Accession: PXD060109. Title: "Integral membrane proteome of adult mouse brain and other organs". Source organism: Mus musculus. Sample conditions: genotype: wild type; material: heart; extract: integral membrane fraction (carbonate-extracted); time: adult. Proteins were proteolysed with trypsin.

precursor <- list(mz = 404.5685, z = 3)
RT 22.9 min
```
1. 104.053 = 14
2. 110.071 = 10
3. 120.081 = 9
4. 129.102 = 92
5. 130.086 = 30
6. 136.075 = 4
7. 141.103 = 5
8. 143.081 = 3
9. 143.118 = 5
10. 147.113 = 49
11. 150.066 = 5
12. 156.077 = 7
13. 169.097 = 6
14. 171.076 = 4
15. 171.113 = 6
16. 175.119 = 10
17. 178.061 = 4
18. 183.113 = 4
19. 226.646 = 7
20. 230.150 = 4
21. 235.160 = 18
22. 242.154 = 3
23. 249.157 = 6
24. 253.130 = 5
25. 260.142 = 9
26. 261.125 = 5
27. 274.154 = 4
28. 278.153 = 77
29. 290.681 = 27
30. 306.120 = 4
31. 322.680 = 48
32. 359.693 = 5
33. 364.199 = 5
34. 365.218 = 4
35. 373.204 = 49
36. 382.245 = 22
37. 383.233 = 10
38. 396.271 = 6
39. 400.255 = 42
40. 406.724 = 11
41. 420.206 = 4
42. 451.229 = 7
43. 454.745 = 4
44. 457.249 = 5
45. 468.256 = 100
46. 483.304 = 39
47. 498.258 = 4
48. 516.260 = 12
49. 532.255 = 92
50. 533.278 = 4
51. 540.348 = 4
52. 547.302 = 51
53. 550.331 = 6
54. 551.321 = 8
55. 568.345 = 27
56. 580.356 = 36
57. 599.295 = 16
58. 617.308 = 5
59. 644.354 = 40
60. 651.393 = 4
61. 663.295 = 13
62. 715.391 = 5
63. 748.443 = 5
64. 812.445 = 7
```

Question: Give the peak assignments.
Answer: 175.119 [y1 +R], 547.302 [y4 +PM[+15.9949]K], 274.154 [y4^2], 644.354 [y5 +P], 322.680 [y5^2], 715.391 [y6 +A], 812.445 [y7 +P], 406.724 [y7^2], 457.249 [y8^2 +T], 400.255 [b4], 249.157 [b5^2 +P], 568.345 [b6 +A], 483.304 [y4-CH4SO], 242.154 [y4-CH4SO^2], 580.356 [y5-CH4SO], 290.681 [y5-CH4SO^2], 651.393 [y6-CH4SO], 748.443 [y7-CH4SO], 183.113 [b2-NH3], 141.103 [b3-H2O^2], 382.245 [b4-H2O], 550.331 [b6-H2O], 551.321 [b6-NH3], 540.348 [a6], 383.233 [p-CH4SO^3], 104.053 [imm. M]

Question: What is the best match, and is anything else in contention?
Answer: KAVTPAPPM[+15.9949]KR
Estimated confidence: firm, 99%

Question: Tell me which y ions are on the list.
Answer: y1, y4, y5, y6, y7 and y8.

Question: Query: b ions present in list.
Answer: b4, b5 and b6.

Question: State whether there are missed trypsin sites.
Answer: Yes, 2; the enzyme did not cut after K1 and K10.

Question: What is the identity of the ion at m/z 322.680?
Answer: m/z: 322.680 | Ion: y5^2 | Description: the last 5 residues (PPMKR), charge 2+